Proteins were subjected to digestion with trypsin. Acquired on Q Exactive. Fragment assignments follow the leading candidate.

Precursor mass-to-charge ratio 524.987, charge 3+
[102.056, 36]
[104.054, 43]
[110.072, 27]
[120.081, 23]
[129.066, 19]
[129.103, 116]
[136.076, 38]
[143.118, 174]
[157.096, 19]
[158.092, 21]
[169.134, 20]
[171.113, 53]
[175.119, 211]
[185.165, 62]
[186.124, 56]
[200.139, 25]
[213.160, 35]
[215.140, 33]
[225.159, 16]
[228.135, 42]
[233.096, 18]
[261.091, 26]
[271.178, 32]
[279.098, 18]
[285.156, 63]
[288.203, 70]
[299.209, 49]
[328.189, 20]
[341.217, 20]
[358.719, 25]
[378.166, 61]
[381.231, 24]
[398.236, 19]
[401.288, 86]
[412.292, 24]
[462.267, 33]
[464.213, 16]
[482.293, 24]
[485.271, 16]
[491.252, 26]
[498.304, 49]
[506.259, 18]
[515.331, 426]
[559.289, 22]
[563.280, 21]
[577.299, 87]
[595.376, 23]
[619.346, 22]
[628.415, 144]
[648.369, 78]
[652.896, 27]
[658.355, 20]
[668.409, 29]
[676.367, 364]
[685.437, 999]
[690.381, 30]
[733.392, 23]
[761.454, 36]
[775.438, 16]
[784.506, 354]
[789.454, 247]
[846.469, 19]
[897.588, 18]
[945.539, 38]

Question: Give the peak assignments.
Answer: y1 = 175.119 | y2 = 288.203 | y3 = 401.288 | y4 = 515.331 | y5 = 628.415 | y6 = 685.437 | y7 = 784.506 | y8 = 897.588 | b2 = 171.113 | b3 = 299.209 | b4 = 462.267 | b5 = 577.299 | b6 = 676.367 | b7 = 789.454 | b9 = 945.539 | y1-NH3 = 158.092 | y2-NH3 = 271.178 | y4-NH3 = 498.304 | y6-NH3 = 668.409 | b5-H2O = 559.289 | b6-H2O = 658.355 | a2 = 143.118 | a6 = 648.369 | a7 = 761.454 | int VG-CO = 129.103 | int VG = 157.096 | int VL-CO = 185.165 | int GK = 186.124 | int IN-CO = 200.139 | int VL = 213.160 | int IN = 228.135 | int YD = 279.098 | int GIN = 285.156 | int DVL = 328.189 | int INL = 341.217 | int YDV = 378.166 | int GKYD = 464.213 | int YDVL = 491.252 | int KYDV = 506.259 | Y immonium = 136.076

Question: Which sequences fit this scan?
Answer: LGKYDVLVGINLLR
Confidence: 99%

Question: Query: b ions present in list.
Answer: b2, b3, b4, b5, b6, b7 and b9.

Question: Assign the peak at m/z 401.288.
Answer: Ion y3 is the peak at m/z 401.288: the last 3 residues (LLR), charge 1+.

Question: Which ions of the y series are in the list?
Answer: y1, y2, y3, y4, y5, y6, y7 and y8.